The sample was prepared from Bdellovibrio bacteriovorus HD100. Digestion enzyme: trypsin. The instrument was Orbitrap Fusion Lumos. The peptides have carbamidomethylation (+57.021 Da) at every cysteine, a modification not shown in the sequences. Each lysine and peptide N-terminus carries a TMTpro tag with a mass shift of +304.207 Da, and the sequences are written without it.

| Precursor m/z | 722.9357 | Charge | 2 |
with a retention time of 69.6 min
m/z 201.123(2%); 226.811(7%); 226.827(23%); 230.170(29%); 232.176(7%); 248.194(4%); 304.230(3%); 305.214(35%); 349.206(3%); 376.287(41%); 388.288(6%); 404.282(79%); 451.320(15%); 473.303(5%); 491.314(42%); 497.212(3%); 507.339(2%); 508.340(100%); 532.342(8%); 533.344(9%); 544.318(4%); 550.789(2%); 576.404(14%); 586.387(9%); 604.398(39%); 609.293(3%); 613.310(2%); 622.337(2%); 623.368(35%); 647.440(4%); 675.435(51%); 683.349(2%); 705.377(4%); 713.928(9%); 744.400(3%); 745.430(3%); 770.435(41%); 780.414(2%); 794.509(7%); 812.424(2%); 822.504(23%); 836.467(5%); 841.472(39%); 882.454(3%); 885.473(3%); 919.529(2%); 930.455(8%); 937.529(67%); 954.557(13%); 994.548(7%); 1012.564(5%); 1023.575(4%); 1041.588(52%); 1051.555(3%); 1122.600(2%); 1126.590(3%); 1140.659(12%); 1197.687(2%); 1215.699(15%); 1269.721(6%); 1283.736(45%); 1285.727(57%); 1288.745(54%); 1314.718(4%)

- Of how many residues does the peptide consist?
  Residues: 8.

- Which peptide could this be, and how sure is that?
  VSLAFDGK
Probability correct: 0.99

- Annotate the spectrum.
  508.340	y2
404.282	b1
937.529	b6
1041.588	y7
675.435	b4
491.314	b2
376.287	a1
770.435	y4
604.398	b3
841.472	y5
623.368	y3
305.214	whole tag
822.504	b5
451.320	y1
576.404	a3
954.557	y6
586.387	b3-H2O
713.928	precursor-H2O 2+
994.548	b7
794.509	a5
473.303	b2-H2O
647.440	a4
1023.575	y7-H2O
201.123	internal SL

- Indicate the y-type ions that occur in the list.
  y1, y2, y3, y4, y5, y6 and y7.

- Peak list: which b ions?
  b1, b2, b3, b4, b5, b6 and b7.

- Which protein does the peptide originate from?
  DUF2796 domain-containing protein (Bd1110, Q6MNX0), residues 32 to 39.

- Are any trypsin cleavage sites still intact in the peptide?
  None present.